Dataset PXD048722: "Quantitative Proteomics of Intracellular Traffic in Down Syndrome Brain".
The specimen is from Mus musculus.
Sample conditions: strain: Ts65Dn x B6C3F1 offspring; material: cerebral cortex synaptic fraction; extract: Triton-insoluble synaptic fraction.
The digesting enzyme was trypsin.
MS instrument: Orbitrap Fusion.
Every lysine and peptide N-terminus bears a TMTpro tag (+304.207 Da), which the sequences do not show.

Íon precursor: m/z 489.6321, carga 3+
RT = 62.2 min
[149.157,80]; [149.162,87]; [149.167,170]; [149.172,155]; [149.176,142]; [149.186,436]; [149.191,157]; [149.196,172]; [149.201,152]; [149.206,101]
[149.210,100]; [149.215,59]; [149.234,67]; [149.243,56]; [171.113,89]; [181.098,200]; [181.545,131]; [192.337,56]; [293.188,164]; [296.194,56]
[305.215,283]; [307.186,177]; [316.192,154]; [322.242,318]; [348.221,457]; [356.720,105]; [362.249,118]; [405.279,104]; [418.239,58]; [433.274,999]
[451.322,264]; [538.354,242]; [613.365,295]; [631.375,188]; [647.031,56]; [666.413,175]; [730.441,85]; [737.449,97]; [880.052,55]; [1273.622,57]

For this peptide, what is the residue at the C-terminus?
K, that is, lysine.

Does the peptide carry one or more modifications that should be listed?
The answer is no.

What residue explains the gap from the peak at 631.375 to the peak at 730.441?
Delta = 99.066; match: valine (V) (residue mass 99.068).

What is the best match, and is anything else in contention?
QPTVAGASK
Est. probability: 0.99

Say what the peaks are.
{"y3-H2O(2+)": 296.194, "cleaved tag": 305.215, "a1": 405.279, "b1": 433.274, "y1": 451.322, "y2": 538.354, "b3-H2O": 613.365, "b3": 631.375, "y4": 666.413, "b4": 730.441, "y5": 737.449}

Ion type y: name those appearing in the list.
y1, y2, y4 and y5.

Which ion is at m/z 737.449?
The ion y5 gives the peak at m/z 737.449; it corresponds to the last 5 residues (AGASK), charge 1+.

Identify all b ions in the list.
b1, b3 and b4.

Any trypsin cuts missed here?
No, none.